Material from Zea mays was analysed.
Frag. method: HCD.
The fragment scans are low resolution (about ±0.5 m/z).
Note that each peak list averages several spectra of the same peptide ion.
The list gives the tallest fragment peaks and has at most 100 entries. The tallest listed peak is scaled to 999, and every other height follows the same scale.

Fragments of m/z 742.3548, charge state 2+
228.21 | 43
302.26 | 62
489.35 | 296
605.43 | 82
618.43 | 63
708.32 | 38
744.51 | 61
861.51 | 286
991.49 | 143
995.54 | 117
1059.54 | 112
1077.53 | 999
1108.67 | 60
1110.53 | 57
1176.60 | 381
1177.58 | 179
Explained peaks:
1077.53: y11
1176.60: y12
489.35: y5
861.51: y9
1177.58: y12 isotope
995.54: b10
1059.54: y11-H2O
605.43: b6-H2O
618.43: y6
302.26: y3-NH3
1108.67: b11
Proposed peptide: VAHVSEAN[Deamidated]GELGDGK [fairly confident]
Modifications: deamidation on N8 | Molecular formula: C61H98N18O25 | Explained intensity: 89%